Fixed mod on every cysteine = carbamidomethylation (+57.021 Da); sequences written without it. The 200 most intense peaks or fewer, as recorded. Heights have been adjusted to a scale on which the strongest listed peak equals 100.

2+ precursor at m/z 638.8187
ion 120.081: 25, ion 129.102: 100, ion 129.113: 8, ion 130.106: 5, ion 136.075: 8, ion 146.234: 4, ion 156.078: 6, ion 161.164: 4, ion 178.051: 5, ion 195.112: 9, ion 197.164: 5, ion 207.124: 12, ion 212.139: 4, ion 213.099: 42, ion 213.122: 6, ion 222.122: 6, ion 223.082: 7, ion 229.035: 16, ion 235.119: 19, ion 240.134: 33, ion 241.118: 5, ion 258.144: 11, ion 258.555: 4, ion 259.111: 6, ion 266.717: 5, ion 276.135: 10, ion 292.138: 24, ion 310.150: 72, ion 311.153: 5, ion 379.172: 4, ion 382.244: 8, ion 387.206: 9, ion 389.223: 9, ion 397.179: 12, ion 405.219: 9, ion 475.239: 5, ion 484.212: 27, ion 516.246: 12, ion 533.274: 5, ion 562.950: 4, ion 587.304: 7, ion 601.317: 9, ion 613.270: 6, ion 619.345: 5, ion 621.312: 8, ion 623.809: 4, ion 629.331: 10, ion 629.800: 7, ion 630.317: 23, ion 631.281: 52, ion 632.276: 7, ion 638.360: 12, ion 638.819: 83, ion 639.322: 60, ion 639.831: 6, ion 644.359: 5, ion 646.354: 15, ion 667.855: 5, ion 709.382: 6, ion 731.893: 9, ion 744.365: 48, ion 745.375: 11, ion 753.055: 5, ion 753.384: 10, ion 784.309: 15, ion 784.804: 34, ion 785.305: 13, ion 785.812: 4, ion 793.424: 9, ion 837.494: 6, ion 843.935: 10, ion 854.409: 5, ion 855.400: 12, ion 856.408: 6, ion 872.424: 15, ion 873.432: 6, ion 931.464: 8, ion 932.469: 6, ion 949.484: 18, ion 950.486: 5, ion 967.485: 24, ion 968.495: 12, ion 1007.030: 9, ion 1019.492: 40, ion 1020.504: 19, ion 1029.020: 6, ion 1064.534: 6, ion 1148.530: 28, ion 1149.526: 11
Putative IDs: {"KEFQLFSSPHG": "99%"}
Mods: none
Elemental formula: C59H85N15O17
Calculated monoisotopic mass: 1275.6248 Da
Error: -1.5 ppm
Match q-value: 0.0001
Protein: Serotransferrin (TF, P02787)
Protein's organism: Homo sapiens
Order taken from the database: H10-G11
Matched peaks: imm. F (120.081), int(PH-CO) (207.124), y(2) (213.099), int(PH) (235.119), b(2)-H2O (240.134), b(2)-NH3 (241.118), b(2) (258.144), int(FQ) (276.135), y(3)-H2O (292.138), y(3) (310.150), y(3) iso1 (311.153), y(4)-H2O (379.172), b(3)-H2O (387.206), y(4) (397.179), b(3) (405.219), b(8)-H2O++ (475.239), y(5) (484.212), b(4)-NH3 (516.246), b(4) (533.274), y(6)-H2O (613.270), b(5)-NH3 (629.331), y(6) (631.281), parent++ (638.819), parent++ iso1 (639.322), b(5) (646.354), y(7) (744.365), b(6) (793.424), y(8)-H2O (854.409), y(8)-NH3 (855.400), y(8)-NH3 iso1 (856.408), y(8) (872.424), y(8) iso1 (873.432), b(8)-H2O (949.484), b(8)-H2O iso1 (950.486), b(8) (967.485), b(8) iso1 (968.495), y(9) (1019.492), y(9) iso1 (1020.504), b(9) (1064.534), y(10) (1148.530), y(10) iso1 (1149.526)

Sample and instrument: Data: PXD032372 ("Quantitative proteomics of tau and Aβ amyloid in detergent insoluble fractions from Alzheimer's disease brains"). Taxon: Homo sapiens. Experimental condition: material: frontal cortex; clinical group: Alzheimer's disease. Proteins were subjected to digestion with Lys-N. Mass spectrometer: Orbitrap Eclipse. Fragmentation method: HCD.